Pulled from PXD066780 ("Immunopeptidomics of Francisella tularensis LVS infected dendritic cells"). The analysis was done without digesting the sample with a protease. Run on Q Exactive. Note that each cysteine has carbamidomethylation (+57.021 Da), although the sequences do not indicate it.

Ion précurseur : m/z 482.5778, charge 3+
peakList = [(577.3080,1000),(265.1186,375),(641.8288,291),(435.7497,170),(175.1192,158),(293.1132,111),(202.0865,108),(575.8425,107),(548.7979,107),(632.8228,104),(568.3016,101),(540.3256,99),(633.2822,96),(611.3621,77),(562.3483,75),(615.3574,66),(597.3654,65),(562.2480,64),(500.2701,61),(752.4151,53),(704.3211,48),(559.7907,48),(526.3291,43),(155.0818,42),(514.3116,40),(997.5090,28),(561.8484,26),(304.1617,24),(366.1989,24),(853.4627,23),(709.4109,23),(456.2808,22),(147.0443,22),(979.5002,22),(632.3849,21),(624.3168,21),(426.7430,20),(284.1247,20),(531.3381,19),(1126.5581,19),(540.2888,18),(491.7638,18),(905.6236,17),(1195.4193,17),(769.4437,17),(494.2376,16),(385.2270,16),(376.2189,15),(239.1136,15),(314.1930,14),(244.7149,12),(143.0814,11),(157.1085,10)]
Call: YEGPETHTSLRR (secure)
Modifications: none | Precursor mass error: +3.9 ppm | Intensity explained: 72% | Bond coverage: 9 of 11 | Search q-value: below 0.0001
Interpreted peaks: internal GP at 155.08 | y(1)-H2O at 157.11 | y(1) at 175.12 | internal TH at 239.11 | a(2) at 265.12 | internal EGP at 284.12 | b(2) at 293.11 | y(2)-NH3 at 314.19 | y(9)+++ at 366.20 | y(6)-H2O++ at 376.22 | y(6)++ at 385.23 | y(7)-H2O++ at 426.74 | y(7)++ at 435.75 | y(8)++ at 500.27 | y(4)-NH3 at 514.31 | y(4) at 531.34 | y(9)-NH3++ at 540.29 | y(9)++ at 548.80 | y(10)-H2O++ at 568.30 | y(10)++ at 577.31 | y(5)-NH3 at 615.36 | y(5) at 632.38 | y(11)-H2O++ at 632.82 | y(11)++ at 641.83 | y(6)-NH3 at 752.42 | y(6) at 769.44 | y(7)-NH3 at 853.46